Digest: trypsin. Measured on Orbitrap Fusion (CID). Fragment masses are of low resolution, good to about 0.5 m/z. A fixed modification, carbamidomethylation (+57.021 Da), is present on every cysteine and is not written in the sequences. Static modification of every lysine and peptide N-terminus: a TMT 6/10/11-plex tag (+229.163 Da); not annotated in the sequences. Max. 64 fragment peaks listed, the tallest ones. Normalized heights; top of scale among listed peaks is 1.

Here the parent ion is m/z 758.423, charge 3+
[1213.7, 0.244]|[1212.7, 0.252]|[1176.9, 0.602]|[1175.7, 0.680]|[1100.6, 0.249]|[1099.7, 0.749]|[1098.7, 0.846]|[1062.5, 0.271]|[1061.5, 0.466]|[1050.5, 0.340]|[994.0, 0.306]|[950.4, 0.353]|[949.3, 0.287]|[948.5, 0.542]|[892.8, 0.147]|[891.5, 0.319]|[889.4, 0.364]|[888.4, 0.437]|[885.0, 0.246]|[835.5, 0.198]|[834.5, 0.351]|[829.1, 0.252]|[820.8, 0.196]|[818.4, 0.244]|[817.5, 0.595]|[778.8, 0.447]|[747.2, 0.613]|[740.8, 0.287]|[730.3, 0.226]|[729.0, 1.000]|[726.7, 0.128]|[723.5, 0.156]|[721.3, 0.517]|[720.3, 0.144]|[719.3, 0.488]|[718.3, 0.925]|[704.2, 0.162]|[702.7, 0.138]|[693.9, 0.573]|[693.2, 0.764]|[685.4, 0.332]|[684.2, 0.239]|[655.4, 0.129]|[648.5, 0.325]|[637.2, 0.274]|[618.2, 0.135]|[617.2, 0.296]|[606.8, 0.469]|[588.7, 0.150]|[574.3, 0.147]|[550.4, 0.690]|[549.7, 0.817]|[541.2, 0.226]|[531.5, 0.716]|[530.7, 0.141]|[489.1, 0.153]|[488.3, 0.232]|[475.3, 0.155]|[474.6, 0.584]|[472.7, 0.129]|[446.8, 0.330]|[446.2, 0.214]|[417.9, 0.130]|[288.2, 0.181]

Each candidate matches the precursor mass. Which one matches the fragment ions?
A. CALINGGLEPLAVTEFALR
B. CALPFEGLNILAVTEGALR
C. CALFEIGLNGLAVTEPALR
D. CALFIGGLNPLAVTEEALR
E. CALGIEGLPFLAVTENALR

It is D, CALFIGGLNPLAVTEEALR.

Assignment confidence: 99%
Peak labels: {"b(12)^2": 729.0, "y(6)": 718.3, "y(10)": 1098.7, "y(10)^2": 549.7, "b(9)": 1175.7, "b(9)+i": 1176.9, "y(7)": 817.5, "b(11)^2": 693.9, "b(7)": 948.5, "b(4)": 721.3, "y(6)+i": 719.3, "y(11)^2": 606.8, "b(8)": 1061.5, "b(13)^2": 778.8, "y(8)": 888.4, "b(5)": 834.5, "b(18)^2": 1050.5, "b(6)": 891.5, "y(5)": 617.2, "b(10)^2": 637.2, "b(8)+i": 1062.5, "b(14)^2": 829.1, "y(11)": 1212.7, "y(7)+i": 818.4, "y(4)": 488.3, "b(5)+i": 835.5, "y(2)": 288.2, "b(9)^2": 588.7, "b(3)": 574.3, "y(5)+i": 618.2}